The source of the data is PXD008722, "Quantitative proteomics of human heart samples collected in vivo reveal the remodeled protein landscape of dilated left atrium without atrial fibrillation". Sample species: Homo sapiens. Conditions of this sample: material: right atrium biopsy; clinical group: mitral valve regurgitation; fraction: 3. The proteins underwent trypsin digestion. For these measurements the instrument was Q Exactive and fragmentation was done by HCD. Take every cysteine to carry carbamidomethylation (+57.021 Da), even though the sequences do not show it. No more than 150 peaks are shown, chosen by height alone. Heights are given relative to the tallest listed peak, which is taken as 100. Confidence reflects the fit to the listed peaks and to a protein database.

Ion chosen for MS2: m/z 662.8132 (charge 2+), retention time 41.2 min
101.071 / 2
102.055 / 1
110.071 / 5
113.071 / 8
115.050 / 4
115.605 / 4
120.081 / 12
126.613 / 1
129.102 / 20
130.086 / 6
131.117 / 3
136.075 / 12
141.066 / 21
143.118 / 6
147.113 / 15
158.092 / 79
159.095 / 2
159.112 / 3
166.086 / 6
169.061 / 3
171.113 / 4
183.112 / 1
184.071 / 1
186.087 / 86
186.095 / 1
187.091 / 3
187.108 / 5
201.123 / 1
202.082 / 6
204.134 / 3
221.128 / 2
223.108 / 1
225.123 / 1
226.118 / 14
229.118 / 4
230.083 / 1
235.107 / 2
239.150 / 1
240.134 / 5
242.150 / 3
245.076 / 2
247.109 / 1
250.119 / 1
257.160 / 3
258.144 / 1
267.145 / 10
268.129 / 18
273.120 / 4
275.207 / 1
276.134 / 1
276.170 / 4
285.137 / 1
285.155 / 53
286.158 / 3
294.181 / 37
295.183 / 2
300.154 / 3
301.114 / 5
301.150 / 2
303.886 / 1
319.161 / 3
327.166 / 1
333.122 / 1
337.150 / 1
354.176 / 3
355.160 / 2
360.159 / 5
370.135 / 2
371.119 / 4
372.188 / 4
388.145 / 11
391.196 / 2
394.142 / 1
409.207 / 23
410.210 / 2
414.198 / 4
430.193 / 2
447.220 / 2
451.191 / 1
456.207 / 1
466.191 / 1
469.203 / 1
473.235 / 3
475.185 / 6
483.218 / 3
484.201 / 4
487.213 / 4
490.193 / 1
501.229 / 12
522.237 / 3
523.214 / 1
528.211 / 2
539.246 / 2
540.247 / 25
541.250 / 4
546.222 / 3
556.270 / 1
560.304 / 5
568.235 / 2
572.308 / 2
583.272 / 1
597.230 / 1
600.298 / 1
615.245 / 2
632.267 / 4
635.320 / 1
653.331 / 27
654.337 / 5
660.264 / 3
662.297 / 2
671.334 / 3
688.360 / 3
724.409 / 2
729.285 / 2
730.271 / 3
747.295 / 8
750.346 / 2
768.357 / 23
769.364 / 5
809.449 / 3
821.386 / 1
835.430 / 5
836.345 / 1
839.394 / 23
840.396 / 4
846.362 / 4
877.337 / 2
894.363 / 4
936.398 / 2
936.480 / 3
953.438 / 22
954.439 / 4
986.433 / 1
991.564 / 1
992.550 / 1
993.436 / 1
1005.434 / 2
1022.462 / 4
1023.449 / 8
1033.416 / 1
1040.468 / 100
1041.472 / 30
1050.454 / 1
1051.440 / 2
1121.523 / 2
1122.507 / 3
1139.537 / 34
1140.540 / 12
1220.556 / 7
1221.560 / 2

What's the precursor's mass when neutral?
1323.612 Da, from (m/z − 1.00728) × 2.

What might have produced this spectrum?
{"NAVSNADLMDFK": "99%"}

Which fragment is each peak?
y1 (147.113), y2 (294.181), y3 (409.207), y4 (540.247), y5 (653.331), y6 (768.357), y7 (839.394), y8 (953.438), y9 (1040.468), y10 (1139.537), b2 (186.087), b3 (285.155), b4 (372.188), y1-H2O (129.102), y1-NH3 (130.086), y2-H2O (276.170), y3-H2O (391.196), y4-H2O (522.237), y5-H2O (635.320), y6-H2O (750.346), y7-H2O (821.386), y9-H2O (1022.462), y9-NH3 (1023.449), y10-H2O (1121.523), y10-NH3 (1122.507), b2-NH3 (169.061), b3-H2O (267.145), b3-NH3 (268.129), b4-H2O (354.176), b4-NH3 (355.160), b5-NH3 (469.203), a2 (158.092), a3 (257.160), internal-AV-CO (143.118), internal-VS-CO (159.112), internal-AV (171.113), internal-SN-H2O (184.071), internal-VS (187.108), internal-DL-CO (201.123), internal-SN (202.082), internal-DL (229.118), internal-AVS-H2O (240.134), internal-AVS (258.144), internal-SNA (273.120), internal-ADL (300.154), internal-NAD (301.114), internal-VSN (301.150), internal-DLM (360.159), internal-SNAD (388.145), internal-MDF (394.142), internal-NADL (414.198), internal-DLMD (475.185), imm(F) (120.081), a2 13C (159.095), b2 13C (187.091), b3 13C (286.158), y2 13C (295.183), y3 13C (410.210), y4 13C (541.250), y5 13C (654.337), y6 13C (769.364), y7 13C (840.396), y8 13C (954.439), y9 13C (1041.472), y10 13C (1140.540)

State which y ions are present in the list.
y1, y2, y3, y4, y5, y6, y7, y8, y9 and y10.

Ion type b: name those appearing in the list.
b2, b3 and b4.